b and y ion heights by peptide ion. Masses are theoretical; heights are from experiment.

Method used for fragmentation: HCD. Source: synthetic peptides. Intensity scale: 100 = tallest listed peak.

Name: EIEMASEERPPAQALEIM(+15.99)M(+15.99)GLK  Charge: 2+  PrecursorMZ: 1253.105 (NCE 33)
[147.113,56] = y1
[243.134,52] = b2
[317.218,66] = y3
[372.177,67] = b3
[574.254,30] = b5
[770.359,41] = b14++
[1075.472,100] = b9
[1652.795,39] = b15
[1781.837,66] = b16

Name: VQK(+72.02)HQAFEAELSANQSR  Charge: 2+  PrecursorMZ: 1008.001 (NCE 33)
[175.119,15] = y1
[228.134,12] = b2
[262.151,4] = y2
[390.210,4] = y3
[428.250,50] = b3
[504.252,10] = y4
[565.309,23] = b4
[575.290,11] = y5
[662.322,31] = y6
[693.368,28] = b5
[764.405,21] = b6
[775.406,26] = y7
[794.379,29] = y14++
[894.437,18] = y15++
[904.448,21] = y8
[911.473,11] = b7
[958.466,5] = y16++
[975.485,43] = y9
[1040.516,12] = b8
[1104.528,40] = y10
[1111.553,5] = b9
[1240.596,9] = b10
[1251.596,61] = y11
[1322.634,100] = y12
[1353.680,6] = b11
[1450.692,69] = y13
[1587.751,31] = y14
[1787.867,7] = y15

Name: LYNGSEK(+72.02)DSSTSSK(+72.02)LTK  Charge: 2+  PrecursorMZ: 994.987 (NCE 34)
[147.113,24] = y1
[248.160,49] = y2
[277.155,60] = b2
[361.245,73] = y3
[561.361,26] = y4
[648.393,50] = y5
[735.425,40] = y6
[836.472,45] = y7
[923.504,49] = y8
[1010.536,99] = y9
[1125.563,100] = y10
[1325.679,69] = y11
[1454.722,25] = y12
[1598.776,35] = y14

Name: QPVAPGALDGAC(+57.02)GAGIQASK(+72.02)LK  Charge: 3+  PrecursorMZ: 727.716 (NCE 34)
[147.113,32] = y1
[226.119,10] = b2
[325.187,5] = b3
[396.224,100] = b4
[493.277,8] = b5
[547.345,7] = y4
[816.425,51] = y16++
[844.935,14] = y17++
[1631.842,10] = y16

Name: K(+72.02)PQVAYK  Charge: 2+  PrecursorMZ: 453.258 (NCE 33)
[147.113,42] = y1
[298.176,14] = b2
[310.176,100] = y2
[381.213,84] = y3
[426.235,2] = b3
[480.282,33] = y4

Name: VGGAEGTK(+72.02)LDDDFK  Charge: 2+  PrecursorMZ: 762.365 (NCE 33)
[147.113,34] = y1
[157.097,24] = b2
[214.119,40] = b3
[285.156,11] = b4
[294.181,23] = y2
[409.208,9] = y3
[524.235,27] = y4
[639.262,34] = y5
[752.346,42] = y6
[952.462,42] = y7
[1053.510,9] = y8
[1110.531,100] = y9
[1239.574,31] = y10
[1424.654,16] = y13